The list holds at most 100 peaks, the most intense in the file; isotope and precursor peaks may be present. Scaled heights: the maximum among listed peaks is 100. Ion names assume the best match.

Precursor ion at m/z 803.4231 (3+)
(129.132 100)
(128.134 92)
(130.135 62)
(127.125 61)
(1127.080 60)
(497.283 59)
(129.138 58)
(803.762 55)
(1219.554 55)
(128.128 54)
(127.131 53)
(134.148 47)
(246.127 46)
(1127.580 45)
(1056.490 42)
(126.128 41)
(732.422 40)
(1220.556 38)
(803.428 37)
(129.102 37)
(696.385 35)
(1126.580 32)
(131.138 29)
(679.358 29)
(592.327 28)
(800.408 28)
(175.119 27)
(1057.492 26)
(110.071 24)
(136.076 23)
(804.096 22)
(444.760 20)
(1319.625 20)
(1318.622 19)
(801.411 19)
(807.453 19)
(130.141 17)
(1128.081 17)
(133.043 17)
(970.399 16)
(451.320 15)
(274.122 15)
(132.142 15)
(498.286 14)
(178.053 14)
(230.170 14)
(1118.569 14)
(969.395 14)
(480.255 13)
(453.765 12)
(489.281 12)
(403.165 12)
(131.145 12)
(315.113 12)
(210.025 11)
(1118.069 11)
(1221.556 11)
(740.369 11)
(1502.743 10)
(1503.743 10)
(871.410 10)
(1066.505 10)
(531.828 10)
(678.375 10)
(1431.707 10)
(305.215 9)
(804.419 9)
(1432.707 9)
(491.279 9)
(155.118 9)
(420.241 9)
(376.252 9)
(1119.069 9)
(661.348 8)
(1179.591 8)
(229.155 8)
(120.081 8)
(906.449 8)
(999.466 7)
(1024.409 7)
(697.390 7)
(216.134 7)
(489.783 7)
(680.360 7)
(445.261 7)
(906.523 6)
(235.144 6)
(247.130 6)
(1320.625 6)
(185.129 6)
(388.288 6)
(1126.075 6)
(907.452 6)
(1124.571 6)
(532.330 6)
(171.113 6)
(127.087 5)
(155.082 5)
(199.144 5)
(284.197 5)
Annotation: 175.119 is y1, 497.283 is y5, 740.369 is y7, 871.410 is y8, 999.466 is y9, 1056.490 is y10, 1219.554 is y11, 1318.622 is y12, 1431.707 is y13, 1502.743 is y14, 807.453 is b5, 906.523 is b6, 453.765 is b6(2+), 489.281 is b7(2+), 480.255 is y5-NH3, 444.760 is b6-H2O(2+), 803.428 is p(3+), 284.197 is int(VAL), 136.076 is imm Y, 305.215 is tag ion, 126.128 is reporter, 127.125 is reporter, 127.131 is reporter, 128.128 is reporter, 128.134 is reporter, 129.132 is reporter, 129.138 is reporter, 130.135 is reporter, 130.141 is reporter, 131.138 is reporter, 131.145 is reporter, 132.142 is reporter, 134.148 is reporter, 445.261 is b6-H2O(2+) M+1, 489.783 is b7(2+) M+1, 498.286 is y5 M+1, 803.762 is p(3+) M+1, 804.096 is p(3+) M+2, 1057.492 is y10 M+1, 1220.556 is y11 M+1, 1221.556 is y11 M+2, 1319.625 is y12 M+1, 1320.625 is y12 M+2, 1432.707 is y13 M+1, 1503.743 is y14 M+1
Proposed sequence: DATSK[+304.2071]VALVYGQMNEPPGAR (very strong, 99%)
Mods: a TMTpro tag on K5; Calculated monoisotopic mass: 2407.2490 Da; Mass error: -0.6 ppm; Backbone bonds with an ion: 11 of 19; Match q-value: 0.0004; Organism: Mus musculus; Measured neutral mass: 2407.247 Da; Order not fixed by the main ion series: D1-K5, N14-E15, P16-A19

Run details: The study covers Acyrthosiphon pisum and Mus musculus. Carbonate membrane enrichment, NEM blocking of free cysteines, Lys-C/trypsin digestion, TMTpro labelling, SDC acid precipitation, DTT de-palmitoylation and iodoacetamide alkylation, high-pH RP fractionation into 20 fractions; nanoLC C18, Orbitrap Exploris 480, HCD. Proteins were proteolysed with trypsin. The method of fragmentation was HCD.